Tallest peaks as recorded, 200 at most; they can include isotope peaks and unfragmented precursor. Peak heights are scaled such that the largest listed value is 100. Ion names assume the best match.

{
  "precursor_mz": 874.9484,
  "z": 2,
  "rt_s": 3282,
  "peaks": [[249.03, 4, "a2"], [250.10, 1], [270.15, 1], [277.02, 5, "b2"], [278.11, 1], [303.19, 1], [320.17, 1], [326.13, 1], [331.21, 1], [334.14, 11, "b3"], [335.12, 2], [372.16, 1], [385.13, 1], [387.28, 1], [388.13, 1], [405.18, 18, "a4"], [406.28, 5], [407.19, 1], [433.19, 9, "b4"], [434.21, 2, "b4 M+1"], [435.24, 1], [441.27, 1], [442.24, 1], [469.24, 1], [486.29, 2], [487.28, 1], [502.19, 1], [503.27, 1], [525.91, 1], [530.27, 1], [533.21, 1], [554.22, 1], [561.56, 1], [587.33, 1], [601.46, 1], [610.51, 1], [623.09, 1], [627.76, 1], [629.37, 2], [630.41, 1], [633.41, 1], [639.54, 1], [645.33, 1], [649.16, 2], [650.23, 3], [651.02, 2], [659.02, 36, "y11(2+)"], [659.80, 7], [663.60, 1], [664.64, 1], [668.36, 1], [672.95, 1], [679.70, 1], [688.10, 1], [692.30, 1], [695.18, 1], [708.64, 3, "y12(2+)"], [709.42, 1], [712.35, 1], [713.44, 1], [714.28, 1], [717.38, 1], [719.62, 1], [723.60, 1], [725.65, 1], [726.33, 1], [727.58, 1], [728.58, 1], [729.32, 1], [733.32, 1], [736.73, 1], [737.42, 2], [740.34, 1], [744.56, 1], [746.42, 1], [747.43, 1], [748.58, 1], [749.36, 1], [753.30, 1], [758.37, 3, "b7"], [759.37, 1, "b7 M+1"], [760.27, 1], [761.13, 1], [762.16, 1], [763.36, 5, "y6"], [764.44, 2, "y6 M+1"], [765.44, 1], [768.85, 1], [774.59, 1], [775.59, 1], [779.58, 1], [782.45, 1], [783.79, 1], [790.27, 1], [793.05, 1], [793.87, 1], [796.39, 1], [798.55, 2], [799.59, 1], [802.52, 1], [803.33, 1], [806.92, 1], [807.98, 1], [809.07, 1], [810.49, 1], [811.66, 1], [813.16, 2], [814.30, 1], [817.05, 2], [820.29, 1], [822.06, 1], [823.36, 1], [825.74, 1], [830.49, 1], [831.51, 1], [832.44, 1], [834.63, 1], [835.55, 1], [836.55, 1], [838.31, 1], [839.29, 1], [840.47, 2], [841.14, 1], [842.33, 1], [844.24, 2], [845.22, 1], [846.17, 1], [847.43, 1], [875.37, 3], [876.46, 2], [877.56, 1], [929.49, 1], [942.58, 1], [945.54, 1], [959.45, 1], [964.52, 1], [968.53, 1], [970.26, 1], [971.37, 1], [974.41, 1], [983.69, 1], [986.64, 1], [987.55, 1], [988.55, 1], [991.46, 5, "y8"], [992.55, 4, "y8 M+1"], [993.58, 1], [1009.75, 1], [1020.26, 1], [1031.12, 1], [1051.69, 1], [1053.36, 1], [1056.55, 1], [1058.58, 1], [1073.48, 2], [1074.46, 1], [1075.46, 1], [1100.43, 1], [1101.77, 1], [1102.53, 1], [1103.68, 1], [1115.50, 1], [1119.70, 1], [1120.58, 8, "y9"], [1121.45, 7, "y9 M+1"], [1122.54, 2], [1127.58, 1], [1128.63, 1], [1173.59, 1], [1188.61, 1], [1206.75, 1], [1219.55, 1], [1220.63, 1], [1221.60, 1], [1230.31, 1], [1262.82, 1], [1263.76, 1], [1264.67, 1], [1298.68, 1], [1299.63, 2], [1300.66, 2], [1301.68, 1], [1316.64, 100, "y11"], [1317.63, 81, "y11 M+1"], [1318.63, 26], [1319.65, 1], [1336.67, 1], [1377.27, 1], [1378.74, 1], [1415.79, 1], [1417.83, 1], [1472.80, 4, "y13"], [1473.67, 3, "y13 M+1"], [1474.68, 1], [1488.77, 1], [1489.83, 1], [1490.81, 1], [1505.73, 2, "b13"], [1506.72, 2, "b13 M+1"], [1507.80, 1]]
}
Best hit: YIGVPVEDLNYNQPK
Posterior probability: 0.99
Other contenders: none
Modifications: none | Molecular formula: C80H121N19O25 | Monoisotopic mass: 1747.8781 Da | Cleavages seen: 7 of 14 | Stretches of unproven order: Y1-I2, P5-V6, D8-L9, N10-Q13, P14-K15

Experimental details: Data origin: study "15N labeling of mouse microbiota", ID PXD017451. Protein cleavage by trypsin. Instrument: LTQ Orbitrap Elite; fragmentation: CID. Fragment masses are of low resolution, good to about 0.5 m/z.